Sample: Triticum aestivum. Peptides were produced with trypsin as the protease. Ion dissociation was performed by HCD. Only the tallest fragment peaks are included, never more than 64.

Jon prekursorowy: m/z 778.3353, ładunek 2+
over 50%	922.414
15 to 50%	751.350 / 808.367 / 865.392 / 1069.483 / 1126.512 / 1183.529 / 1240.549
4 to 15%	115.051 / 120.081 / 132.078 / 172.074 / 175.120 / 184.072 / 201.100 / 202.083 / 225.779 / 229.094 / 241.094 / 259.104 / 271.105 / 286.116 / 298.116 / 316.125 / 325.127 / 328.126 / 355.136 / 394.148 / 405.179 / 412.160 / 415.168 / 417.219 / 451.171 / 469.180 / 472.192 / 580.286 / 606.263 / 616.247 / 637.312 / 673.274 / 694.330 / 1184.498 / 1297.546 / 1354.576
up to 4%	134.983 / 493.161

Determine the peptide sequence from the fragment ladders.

A precursor at m/z 778.3353 with charge 2+ means a neutral mass of 1554.656 Da.

We read the y series from the C-terminus, starting from water plus a proton (19.018):
y1 175.120: +156.102 = R
y ion 417.219: +242.099 = maybe N + Q; order not shown
y ion 580.286: +163.067 = Y
y ion 637.312: +57.026 = G
y ion 694.330: +57.018 = G
y ion 751.350: +57.020 = G
y ion 808.367: +57.017 = G
y ion 865.392: +57.025 = G
y ion 922.414: +57.022 = G
y ion 1069.483: +147.069 = F
y ion 1126.512: +57.029 = G
y ion 1183.529: +57.017 = G
y ion 1240.549: +57.020 = G
y ion 1354.576: +114.027 = maybe N, or G + G
Interval from the last y ion to the full peptide (MH+): 201.09 = maybe N + S; order not shown

b ladder as read from the N-terminus, with a proton (1.007) as the base:
b ion 202.083: +201.076 = maybe N + S; order not shown
b ion 259.104: +57.021 = G
b ion 316.125: +57.021 = G

So far the sequence reads [201.076]GGGGGFGGGGGGY[242.099]R, with masses in place of the unread parts.

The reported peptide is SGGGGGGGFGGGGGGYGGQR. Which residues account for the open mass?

201.076 = SGG (calculated 201.075)
242.099 = GGQ (calculated 242.102)
Whole peptide: calculated 1554.656 Da, measured 1554.656.

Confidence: 99%
Assignments: internal GG 115.051; imm(F) 120.081; internal GGG 172.074; y1 175.120; b3-H2O 184.072; b3 202.083; internal GGGG 229.094; b4-H2O 241.094; b4 259.104; b5-H2O 298.116; b5 316.125; b6-H2O 355.136; b7-H2O 412.160; y4 417.219; b8-H2O 469.180; y5 580.286; b9-H2O 616.247; y6 637.312; b10-H2O 673.274; y7 694.330; y8 751.350; y9 808.367; y10 865.392; y11 922.414; y12 1069.483; y13 1126.512; y14 1183.529; y15 1240.549; y17 1354.576